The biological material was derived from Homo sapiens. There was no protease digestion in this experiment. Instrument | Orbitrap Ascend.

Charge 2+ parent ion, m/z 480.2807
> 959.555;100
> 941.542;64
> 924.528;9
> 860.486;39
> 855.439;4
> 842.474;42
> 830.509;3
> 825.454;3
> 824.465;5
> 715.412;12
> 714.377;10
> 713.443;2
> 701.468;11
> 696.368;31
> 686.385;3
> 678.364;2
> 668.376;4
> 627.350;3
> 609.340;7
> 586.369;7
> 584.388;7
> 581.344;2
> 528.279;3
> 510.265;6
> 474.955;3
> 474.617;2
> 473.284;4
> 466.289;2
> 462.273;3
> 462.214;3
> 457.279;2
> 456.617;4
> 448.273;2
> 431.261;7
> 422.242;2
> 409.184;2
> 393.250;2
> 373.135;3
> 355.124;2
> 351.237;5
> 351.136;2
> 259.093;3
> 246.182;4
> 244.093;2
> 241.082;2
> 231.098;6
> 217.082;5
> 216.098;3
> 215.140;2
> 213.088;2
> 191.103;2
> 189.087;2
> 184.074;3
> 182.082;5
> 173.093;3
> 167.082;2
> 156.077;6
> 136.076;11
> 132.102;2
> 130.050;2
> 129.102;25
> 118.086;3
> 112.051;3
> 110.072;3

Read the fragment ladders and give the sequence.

A neutral mass of 958.547 Da follows from the precursor at m/z 480.2807 with charge 2+.

y series, reading in from the C-terminus, initial value water plus a proton (19.018):
y1 118.086: +99.068 = V
y2 246.182: +128.096 = K
y? 701.468: +455.286 = a gap of unknown composition
y? 830.509: +129.041 = E
The whole peptide (MH+) lies 129.05 above the last y ion, matching E

Start at 1.007 (a proton) and follow the b series from the N-terminus:
b2 259.093: +258.086 = maybe E + E
b4 528.279: +269.186 = possibly L/I + R
b5 627.350: +99.071 = V
b6 714.377: +87.027 = S
b7 842.474: +128.097 = K
Interval from the last b ion to the full peptide (MH+ less H2O): 99.07 = V

That gives EE[269.186 Da]VSKV; these steps do not settle the rest.

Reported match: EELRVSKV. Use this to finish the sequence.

269.186: LR, 269.185 by calculation
Calculated mass 958.545 Da; observed 958.547 Da.

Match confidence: firm
Explained peaks:
y1+	118.09
a2+	231.10
b2-H2O+	241.08
y2+	246.18
b2+	259.09
y6++	351.24
b4-H2O+	510.27
b4+	528.28
b5-H2O+	609.34
b5+	627.35
a6+	686.39
b6-H2O+	696.37
y6+	701.47
b6+	714.38
b7-H2O+	824.47
b7-NH3+	825.45
y7+	830.51
b7+	842.47
p+	959.56